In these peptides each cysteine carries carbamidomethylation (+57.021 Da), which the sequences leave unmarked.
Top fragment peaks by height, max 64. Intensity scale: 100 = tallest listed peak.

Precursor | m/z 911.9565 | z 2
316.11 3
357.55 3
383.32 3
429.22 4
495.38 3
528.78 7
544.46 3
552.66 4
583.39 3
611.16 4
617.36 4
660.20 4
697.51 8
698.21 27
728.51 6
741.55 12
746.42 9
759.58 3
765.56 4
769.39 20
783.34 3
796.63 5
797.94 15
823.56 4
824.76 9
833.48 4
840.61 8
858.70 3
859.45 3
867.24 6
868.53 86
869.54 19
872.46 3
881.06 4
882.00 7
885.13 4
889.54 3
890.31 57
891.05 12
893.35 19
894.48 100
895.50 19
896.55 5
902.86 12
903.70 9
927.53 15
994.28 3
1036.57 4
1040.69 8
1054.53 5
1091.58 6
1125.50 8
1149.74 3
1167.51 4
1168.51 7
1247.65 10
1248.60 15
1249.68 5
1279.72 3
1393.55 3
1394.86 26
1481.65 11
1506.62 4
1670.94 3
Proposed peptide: VEISPEQLSAASTEAER[Label:13C(6)], 0.99
Modifications: a heavy SILAC label on R17
Molecular formula: C69[13C]6H125N21O31
Theoretical neutral mass: 1821.9052 Da
Precursor error: -3.7 ppm
Intensity explained: 40%
Bonds covered: 10 of 16
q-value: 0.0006
Source protein: Lys-63-specific deubiquitinase BRCC36 (Brcc3, P46737)
Location: 90-106
Organism: Mus musculus
Precursor neutral mass: 1821.898 Da
Order taken from the database: V1-E2, P5-E6, T13-R17
Interpreted peaks:
429.22: b4
611.16: y5
698.21: y6
741.55: y14^2+
765.56: b7-H2O
769.39: y7
783.34: b7
797.94: y15^2+
840.61: y8
868.53: a8
902.86: precursor-H2O^2+
927.53: y9
1036.57: b10-H2O
1040.69: y10
1054.53: b10
1125.50: b11
1168.51: y11
1279.72: y12-H2O
1394.86: y13
1481.65: y14

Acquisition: The biological source of the sample is Mus musculus. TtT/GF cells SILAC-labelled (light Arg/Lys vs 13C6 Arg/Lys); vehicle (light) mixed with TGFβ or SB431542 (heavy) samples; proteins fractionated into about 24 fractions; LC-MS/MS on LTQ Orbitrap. Recorded for this sample: strain: TtT/GF; material: cultured cells; silac mix: vehicle (light) and TGFβ (heavy); fraction: fraction 2. Peptides were produced with trypsin as the protease. Instrument = LTQ Orbitrap. Low-resolution MS/MS; allow 0.5 m/z on fragment masses.